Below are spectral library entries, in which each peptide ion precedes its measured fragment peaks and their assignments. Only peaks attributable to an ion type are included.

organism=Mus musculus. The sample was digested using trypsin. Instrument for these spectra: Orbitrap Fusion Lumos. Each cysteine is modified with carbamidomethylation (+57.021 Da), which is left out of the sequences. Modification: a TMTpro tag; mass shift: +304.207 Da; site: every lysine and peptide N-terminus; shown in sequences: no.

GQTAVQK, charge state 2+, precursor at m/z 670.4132
mz:305.214 h:51 label:intact tag
mz:362.236 h:66 label:b1
mz:451.320 h:52 label:y1
mz:462.300 h:32 label:a2
mz:490.294 h:61 label:b2
mz:562.348 h:50 label:y2-NH3
mz:573.331 h:11 label:b3-H2O
mz:579.378 h:40 label:y2
mz:591.342 h:80 label:b3
mz:634.385 h:30 label:a4
mz:662.379 h:100 label:b4
mz:678.446 h:29 label:y3
mz:733.453 h:20 label:a5
mz:749.481 h:16 label:y4
mz:761.447 h:70 label:b5
mz:850.530 h:12 label:y5
mz:889.506 h:27 label:b6
Confidence in the match: 0.99

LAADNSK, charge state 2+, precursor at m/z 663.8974
mz:305.214 h:85 label:intact tag
mz:390.303 h:48 label:a1
mz:418.298 h:100 label:b1
mz:451.320 h:45 label:y1
mz:461.340 h:12 label:a2
mz:489.335 h:51 label:b2
mz:538.352 h:24 label:y2
mz:560.373 h:21 label:b3
mz:652.395 h:43 label:y3
mz:675.399 h:51 label:b4
mz:767.422 h:15 label:y4
mz:789.442 h:22 label:b5
mz:838.458 h:15 label:y5
mz:876.473 h:7 label:b6
mz:909.494 h:24 label:y6
Confidence in the match: 0.99

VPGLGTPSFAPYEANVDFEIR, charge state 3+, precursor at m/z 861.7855
mz:120.081 h:32 label:immonium F
mz:136.075 h:22 label:immonium Y
mz:155.081 h:8 label:PG internal
mz:157.097 h:6 label:PS-CO internal
mz:167.081 h:17 label:PS-H2O internal
mz:175.119 h:23 label:y1
mz:185.092 h:13 label:PS internal
mz:233.128 h:17 label:PY-CO internal
mz:235.107 h:6 label:SF internal
mz:261.123 h:9 label:PY internal
mz:288.203 h:19 label:y2
mz:305.214 h:31 label:intact tag
mz:314.150 h:14 label:PSF-H2O internal
mz:332.160 h:9 label:PSF internal
mz:376.288 h:23 label:a1
mz:390.166 h:8 label:PYE internal
mz:404.283 h:100 label:b1
mz:461.203 h:8 label:APYE internal
mz:558.357 h:29 label:b3
mz:564.314 h:35 label:y4
mz:643.445 h:6 label:a4
mz:671.441 h:23 label:b4
mz:679.341 h:6 label:y5
mz:728.462 h:24 label:b5
mz:811.497 h:8 label:b6-H2O
mz:829.510 h:32 label:b6
mz:892.452 h:9 label:y7
mz:963.489 h:30 label:y8
mz:1074.516 h:6 label:y9-H2O
mz:1092.529 h:18 label:y9
mz:1255.593 h:19 label:y10
mz:1352.646 h:94 label:y11
mz:1423.683 h:12 label:y12
Confidence in the match: 0.99

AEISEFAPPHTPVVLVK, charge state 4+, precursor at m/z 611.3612
mz:110.071 h:15 label:immonium H
mz:120.081 h:59 label:immonium F
mz:171.113 h:10 label:TP-CO internal
mz:181.097 h:5 label:TP-H2O internal
mz:197.128 h:6 label:PV internal
mz:199.108 h:6 label:TP internal
mz:235.119 h:11 label:PH internal
mz:239.114 h:5 label:HT internal
mz:266.150 h:6 label:APP internal
mz:305.215 h:20 label:intact tag
mz:376.252 h:22 label:b1
mz:433.221 h:11 label:PPHT internal
mz:451.320 h:100 label:y1
mz:505.294 h:47 label:b2
mz:550.388 h:41 label:y2
mz:618.378 h:22 label:b3
mz:629.341 h:7 label:PPHTPV internal
mz:663.472 h:14 label:y3
mz:687.399 h:23 label:b4-H2O
mz:705.410 h:15 label:b4
mz:806.458 h:7 label:a5
mz:816.442 h:7 label:b5-H2O
mz:834.453 h:46 label:b5
mz:958.661 h:8 label:y6
mz:981.521 h:25 label:b6
mz:1052.557 h:43 label:b7
mz:1178.757 h:6 label:y8-H2O
mz:1383.724 h:11 label:b10
mz:1456.779 h:7 label:a11
mz:1484.771 h:13 label:b11
mz:1563.812 h:6 label:b12-H2O
Confidence in the match: 0.99

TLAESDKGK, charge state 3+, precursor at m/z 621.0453
mz:305.214 h:94 label:intact tag
mz:378.267 h:15 label:a1
mz:406.262 h:60 label:b1
mz:451.320 h:100 label:y1
mz:508.341 h:34 label:y2
mz:519.346 h:24 label:b2
mz:590.383 h:27 label:b3
mz:719.425 h:37 label:b4
mz:921.484 h:32 label:b6
Confidence in the match: 0.99

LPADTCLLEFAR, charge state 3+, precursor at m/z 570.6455
mz:120.081 h:68 label:immonium F
mz:158.092 h:4 label:y1-NH3
mz:175.119 h:17 label:y1
mz:191.118 h:8 label:FA-CO internal
mz:219.113 h:6 label:FA internal
mz:229.129 h:6 label:y2-NH3
mz:243.134 h:7 label:LE internal
mz:246.156 h:4 label:y2
mz:284.124 h:16 label:PAD internal
mz:305.214 h:21 label:intact tag
mz:376.198 h:6 label:y3-NH3
mz:390.303 h:14 label:a1
mz:393.225 h:21 label:y3
mz:418.298 h:100 label:b1
mz:504.256 h:5 label:y4-H2O
mz:515.351 h:9 label:b2
mz:522.267 h:36 label:y4
mz:586.388 h:26 label:b3
mz:635.351 h:64 label:y5
mz:701.415 h:36 label:b4
mz:748.435 h:39 label:y6
mz:784.452 h:11 label:b5-H2O
mz:802.463 h:13 label:b5
mz:908.465 h:20 label:y7
mz:962.492 h:8 label:b6
mz:1009.511 h:6 label:y8
Confidence in the match: 0.99